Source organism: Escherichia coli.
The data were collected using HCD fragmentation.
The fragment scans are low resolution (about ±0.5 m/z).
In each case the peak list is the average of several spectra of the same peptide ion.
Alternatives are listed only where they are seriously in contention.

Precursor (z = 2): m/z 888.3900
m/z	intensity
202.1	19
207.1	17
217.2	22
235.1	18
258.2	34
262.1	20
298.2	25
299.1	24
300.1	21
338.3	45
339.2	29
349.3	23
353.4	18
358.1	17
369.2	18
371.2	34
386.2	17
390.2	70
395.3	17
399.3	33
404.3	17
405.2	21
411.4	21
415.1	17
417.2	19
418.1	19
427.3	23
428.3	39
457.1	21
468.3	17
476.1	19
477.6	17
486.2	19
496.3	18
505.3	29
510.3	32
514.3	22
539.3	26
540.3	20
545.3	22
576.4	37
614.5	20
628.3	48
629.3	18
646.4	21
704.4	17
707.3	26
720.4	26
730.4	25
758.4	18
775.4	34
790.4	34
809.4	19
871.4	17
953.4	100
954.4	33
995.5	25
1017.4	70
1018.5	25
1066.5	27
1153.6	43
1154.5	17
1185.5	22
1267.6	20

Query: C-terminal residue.
That is arginine (R).

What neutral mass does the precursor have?
1774.765 Da = 2 × (m/z − 1.00728).

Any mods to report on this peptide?
Yes. Reportable: cyclisation to pyroglutamate on Q1 and oxidation on M9.

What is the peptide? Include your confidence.
Q[Gln->pyro-Glu]VSFNSIYM[Oxidation]MADSGAR, probability 95%

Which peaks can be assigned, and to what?
298.2 b(3); 390.2 y(4); 417.2 a(4); 427.3 b(4)-H2O; 505.3 y(5); 576.4 y(6); 628.3 b(6)-H2O; 646.4 b(6); 707.3 y(7); 1017.4 y(9); 1018.5 y(9) M+1

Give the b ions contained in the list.
b3 and b6.

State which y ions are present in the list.
y4, y5, y6, y7 and y9.